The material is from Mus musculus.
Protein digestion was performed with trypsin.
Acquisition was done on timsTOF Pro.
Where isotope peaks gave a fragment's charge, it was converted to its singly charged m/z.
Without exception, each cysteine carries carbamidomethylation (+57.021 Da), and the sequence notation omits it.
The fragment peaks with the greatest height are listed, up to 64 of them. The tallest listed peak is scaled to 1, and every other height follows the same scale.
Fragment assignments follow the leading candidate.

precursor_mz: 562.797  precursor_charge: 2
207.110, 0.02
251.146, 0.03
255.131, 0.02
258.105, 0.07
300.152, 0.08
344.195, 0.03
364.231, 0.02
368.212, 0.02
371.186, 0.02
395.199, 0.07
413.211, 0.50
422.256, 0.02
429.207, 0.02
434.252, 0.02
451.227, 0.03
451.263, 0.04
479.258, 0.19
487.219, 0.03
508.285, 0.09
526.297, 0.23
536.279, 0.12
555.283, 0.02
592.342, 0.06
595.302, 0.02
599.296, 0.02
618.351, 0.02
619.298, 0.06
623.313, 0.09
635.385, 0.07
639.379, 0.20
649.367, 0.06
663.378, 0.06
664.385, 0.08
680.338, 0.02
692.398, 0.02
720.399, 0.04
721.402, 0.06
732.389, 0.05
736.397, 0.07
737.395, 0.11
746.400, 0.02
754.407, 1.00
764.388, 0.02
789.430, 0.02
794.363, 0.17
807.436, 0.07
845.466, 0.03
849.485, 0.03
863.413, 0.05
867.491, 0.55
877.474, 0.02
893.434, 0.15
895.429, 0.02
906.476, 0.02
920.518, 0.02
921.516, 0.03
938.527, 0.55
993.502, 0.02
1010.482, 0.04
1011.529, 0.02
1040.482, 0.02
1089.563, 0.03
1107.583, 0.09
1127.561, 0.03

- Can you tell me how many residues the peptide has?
  11 residues.

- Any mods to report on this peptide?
  Negative.

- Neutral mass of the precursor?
  1123.579 Da, from (m/z − 1.00728) × 2.

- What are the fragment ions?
  754.407 [y7], 938.527 [y9], 867.491 [y8], 413.211 [y4], 526.297 [y5], 639.379 [y6], 479.258 [internal DLLH], 508.285 [y5-H2O], 300.152 [internal ALD], 258.105 [b3], 736.397 [y7-H2O], 395.199 [y4-H2O], 849.485 [y8-H2O], 434.252 [y8²⁺], 993.502 [b10], 371.186 [b4], 364.231 [internal LLH], 906.476 [b9], 599.296 [b6], 920.518 [y9-H2O]

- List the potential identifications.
  GEALDLLHGSL
Reliability: 0.99
Other candidates: none close

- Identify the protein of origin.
  L-lactate dehydrogenase C chain (Ldhc, P00342), residues 60 to 70.